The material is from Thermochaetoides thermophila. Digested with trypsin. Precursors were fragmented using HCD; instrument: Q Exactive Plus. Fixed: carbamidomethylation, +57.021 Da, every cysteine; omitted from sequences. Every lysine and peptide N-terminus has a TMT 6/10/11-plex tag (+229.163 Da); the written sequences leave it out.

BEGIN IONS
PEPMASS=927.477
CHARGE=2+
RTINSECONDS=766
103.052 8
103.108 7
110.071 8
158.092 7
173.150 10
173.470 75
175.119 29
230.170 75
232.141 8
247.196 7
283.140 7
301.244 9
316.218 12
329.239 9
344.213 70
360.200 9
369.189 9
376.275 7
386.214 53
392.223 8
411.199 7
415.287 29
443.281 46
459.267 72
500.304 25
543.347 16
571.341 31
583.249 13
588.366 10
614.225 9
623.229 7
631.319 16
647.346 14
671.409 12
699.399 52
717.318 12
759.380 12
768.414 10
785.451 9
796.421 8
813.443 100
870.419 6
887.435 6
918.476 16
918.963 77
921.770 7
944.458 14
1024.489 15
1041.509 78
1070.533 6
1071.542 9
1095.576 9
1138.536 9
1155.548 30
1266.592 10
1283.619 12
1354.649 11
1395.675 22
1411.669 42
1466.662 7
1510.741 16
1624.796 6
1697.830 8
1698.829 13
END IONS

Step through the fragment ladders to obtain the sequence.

At charge 2+, a precursor m/z of 927.477 gives a neutral mass of 1852.939 Da.

The y ladder begins at 19.018 (water plus a proton) and is read from the C-terminus:
y1 175.119: +156.101 = R
y2 232.141: +57.022 = G
y3 360.200: +128.059 = Q
y4 459.267: +99.067 = V
y6 631.319: +172.052 = a gap consistent with D + G
y7 759.380: +128.061 = Q
y8 887.435: +128.055 = Q
y9 944.458: +57.023 = G
y10 1041.509: +97.051 = P
y11 1155.548: +114.039 = N
y12 1283.619: +128.071 = Q
y13 1354.649: +71.030 = A
y14 1411.669: +57.020 = G
y15 1510.741: +99.072 = V
Remainder from the last y ion to MH+: 343.21 = N with the terminal +229.16

b fragments, read from the N-terminus, starting with one proton (1.007):
b1 344.213: +343.206 = N with the terminal +229.16
b2 443.281: +99.068 = V
b3 500.304: +57.023 = G
b4 571.341: +71.037 = A
b5 699.399: +128.058 = Q
b6 813.443: +114.044 = N
b 1095.576: +282.133 = a gap of unknown composition
b 1395.675: +300.099 = a gap of unknown composition

Putting the steps together: NVGAQNPGQQ[172.052]VQGR. This is not a full sequence.

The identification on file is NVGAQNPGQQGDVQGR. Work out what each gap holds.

GD weighs 172.048, for the gap of 172.052.
The whole peptide comes to 1852.934 Da, against 1852.939 measured.

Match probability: 0.99
Ions assigned: {"175.12": "y_1", "232.14": "y_2", "360.20": "y_3", "459.27": "y_4", "631.32": "y_6", "759.38": "y_7", "887.44": "y_8", "944.46": "y_9", "1041.51": "y_10", "1155.55": "y_11", "1283.62": "y_12", "1354.65": "y_13", "1411.67": "y_14", "1510.74": "y_15", "344.21": "b_1", "443.28": "b_2", "500.30": "b_3", "571.34": "b_4", "699.40": "b_5", "813.44": "b_6", "1095.58": "b_9", "1395.68": "b_12", "158.09": "y_1-NH3", "1024.49": "y_10-NH3", "1138.54": "y_11-NH3", "1266.59": "y_12-NH3", "796.42": "b_6-NH3", "316.22": "a_1", "415.29": "a_2", "543.35": "a_4", "671.41": "a_5", "785.45": "a_6", "918.48": "p-H2O 2+", "918.96": "p-NH3 2+", "283.14": "int. PGQ", "411.20": "int. AQNP", "583.25": "int. PGQQGD", "230.17": "tag ion"}